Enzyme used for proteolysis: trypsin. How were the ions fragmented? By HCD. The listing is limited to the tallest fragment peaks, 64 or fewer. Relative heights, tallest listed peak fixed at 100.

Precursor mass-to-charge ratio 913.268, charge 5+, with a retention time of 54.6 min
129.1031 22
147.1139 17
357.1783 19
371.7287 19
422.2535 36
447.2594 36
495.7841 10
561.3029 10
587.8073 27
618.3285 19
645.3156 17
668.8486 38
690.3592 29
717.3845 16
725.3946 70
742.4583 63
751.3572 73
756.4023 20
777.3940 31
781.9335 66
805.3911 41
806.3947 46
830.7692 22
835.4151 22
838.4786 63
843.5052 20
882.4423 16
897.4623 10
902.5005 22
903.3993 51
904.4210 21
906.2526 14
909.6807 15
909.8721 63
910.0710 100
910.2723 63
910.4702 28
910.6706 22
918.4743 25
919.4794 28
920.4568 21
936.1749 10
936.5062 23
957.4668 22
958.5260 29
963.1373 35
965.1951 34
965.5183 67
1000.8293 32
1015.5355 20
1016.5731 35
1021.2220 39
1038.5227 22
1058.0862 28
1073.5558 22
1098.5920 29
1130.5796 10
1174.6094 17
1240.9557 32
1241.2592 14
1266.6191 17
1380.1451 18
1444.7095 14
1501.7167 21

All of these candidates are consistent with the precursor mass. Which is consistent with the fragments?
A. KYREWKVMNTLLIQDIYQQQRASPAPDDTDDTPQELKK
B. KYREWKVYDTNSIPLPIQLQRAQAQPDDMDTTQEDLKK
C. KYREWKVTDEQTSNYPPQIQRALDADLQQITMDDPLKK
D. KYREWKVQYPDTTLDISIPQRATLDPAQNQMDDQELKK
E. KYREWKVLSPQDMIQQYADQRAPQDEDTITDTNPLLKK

Chosen: A (KYREWKVMNTLLIQDIYQQQRASPAPDDTDDTPQELKK). Matching the b and y ions to the spectrum gives 30 for A, 2 for B, 2 for C, 2 for D and 3 for E.

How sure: probable
Peak annotations:
129.10  y1-H2O
147.11  y1
357.18  internal IQD
371.73  y6(2+)
422.25  y7(2+)
495.78  b7(2+)
561.30  b8(2+)
587.81  y10(2+)
618.33  b9(2+)
645.32  y11(2+)
668.85  b10(2+)
725.39  b11(2+)
742.46  y6
751.36  y13(2+)
781.93  b12(2+)
835.42  y15(2+)
838.48  b13(2+)
843.51  y7
902.50  b14(2+)
909.68  p-H2O(5+)
909.87  p-NH3(5+)
910.07  p-NH3(5+)+i
910.27  p-NH3(5+)+2i
910.47  p-NH3(5+)+3i
920.46  y24(3+)
936.17  b22(3+)
936.51  b22(3+)+i
958.53  y8
963.14  y25(3+)
965.20  b23(3+)
1000.83  y26(3+)
1016.57  b16(2+)
1021.22  b25(3+)
1038.52  y27(3+)
1073.56  y9
1174.61  y10
1380.15  y24(2+)
1501.72  y13